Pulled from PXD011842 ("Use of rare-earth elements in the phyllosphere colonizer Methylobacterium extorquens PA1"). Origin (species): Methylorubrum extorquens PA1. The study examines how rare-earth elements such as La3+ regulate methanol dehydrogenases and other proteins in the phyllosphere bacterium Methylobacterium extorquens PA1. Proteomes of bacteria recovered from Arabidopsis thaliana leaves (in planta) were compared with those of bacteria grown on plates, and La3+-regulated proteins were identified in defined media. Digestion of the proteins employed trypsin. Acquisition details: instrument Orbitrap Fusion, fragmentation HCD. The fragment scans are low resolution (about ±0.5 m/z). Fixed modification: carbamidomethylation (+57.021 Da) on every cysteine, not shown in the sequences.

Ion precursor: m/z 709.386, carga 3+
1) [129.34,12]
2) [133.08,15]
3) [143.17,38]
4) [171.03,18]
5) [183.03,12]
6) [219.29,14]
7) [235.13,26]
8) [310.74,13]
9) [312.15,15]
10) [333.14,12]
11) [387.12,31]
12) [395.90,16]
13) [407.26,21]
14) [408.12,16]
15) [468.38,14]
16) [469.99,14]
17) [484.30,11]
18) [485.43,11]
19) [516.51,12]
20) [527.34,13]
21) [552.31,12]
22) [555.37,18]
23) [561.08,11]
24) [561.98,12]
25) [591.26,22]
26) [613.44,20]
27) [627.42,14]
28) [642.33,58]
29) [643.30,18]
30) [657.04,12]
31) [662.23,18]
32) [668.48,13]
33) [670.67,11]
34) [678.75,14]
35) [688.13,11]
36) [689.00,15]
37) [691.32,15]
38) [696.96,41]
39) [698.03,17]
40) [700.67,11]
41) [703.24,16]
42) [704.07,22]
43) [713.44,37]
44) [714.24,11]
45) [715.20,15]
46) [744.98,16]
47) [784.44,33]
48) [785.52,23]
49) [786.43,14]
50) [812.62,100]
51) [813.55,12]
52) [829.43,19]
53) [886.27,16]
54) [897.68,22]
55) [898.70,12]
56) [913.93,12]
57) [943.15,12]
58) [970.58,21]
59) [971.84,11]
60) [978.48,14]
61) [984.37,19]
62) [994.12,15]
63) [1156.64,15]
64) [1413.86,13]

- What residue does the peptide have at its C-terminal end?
  That is arginine (R).

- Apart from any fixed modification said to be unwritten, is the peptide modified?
  No.

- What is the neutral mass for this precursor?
  It comes to 2125.136 Da, via (m/z − 1.00728) × 3.

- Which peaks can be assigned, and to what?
  143.17  a2+
171.03  b2+
387.12  y3+
591.26  y16+++
613.44  y5+
657.04  y12++
713.44  b7+
714.24  b7+ isotope
812.62  y15++
886.27  y16++
943.15  y17++
970.58  y8+ or b10+
978.48  y18++
1156.64  y10+ or b12+
1413.86  y13+

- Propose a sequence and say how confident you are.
  AVANFPITGVSVGHYPELVR (confident)